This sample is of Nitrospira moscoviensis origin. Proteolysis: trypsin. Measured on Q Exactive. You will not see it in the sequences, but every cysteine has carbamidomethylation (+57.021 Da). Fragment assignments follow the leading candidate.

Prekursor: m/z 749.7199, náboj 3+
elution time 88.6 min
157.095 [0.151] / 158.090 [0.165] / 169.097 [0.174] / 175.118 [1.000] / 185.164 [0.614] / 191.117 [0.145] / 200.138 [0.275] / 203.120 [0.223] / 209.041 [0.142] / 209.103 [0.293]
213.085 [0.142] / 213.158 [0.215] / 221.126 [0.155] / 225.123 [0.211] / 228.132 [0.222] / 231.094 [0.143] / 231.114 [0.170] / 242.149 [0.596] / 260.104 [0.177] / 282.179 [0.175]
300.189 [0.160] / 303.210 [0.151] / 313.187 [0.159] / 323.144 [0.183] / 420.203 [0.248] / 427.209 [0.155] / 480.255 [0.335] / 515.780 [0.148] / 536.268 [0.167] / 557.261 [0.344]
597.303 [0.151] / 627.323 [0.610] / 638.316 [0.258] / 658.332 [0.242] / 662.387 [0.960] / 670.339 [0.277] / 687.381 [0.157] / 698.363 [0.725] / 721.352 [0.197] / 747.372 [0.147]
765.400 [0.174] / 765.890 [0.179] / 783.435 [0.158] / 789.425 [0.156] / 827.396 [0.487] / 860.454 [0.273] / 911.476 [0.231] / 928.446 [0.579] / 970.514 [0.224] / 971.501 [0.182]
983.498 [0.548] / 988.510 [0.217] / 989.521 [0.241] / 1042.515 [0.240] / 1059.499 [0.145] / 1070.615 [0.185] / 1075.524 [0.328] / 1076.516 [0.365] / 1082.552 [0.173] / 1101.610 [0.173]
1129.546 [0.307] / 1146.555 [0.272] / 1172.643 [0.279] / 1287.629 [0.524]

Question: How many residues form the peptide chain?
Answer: 21 residues.

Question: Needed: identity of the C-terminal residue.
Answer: Arginine, symbol R.

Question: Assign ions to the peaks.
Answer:
175.12  y1
480.26  y4
627.32  y5
698.36  y6
827.40  y7
928.45  y8
1075.52  y9
1146.56  y10
242.15  b2
313.19  b3
988.51  b10
1101.61  b11
1172.64  b12
158.09  y1-NH3
1129.55  y10-NH3
225.12  b2-NH3
970.51  b10-H2O
971.50  b10-NH3
989.52  b10+i

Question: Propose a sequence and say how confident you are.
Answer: LQAPPHATATIAFTEAFSAFR [0.99]

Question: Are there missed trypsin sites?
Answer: None present.

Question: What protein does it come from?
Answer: PIN domain-containing protein (NITMOv2_3283, A0A0K2GFE7), residues 34 to 54.

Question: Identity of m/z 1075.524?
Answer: m/z 1075.524 corresponds to y9, i.e. the last 9 residues (FTEAFSAFR), charge 1+.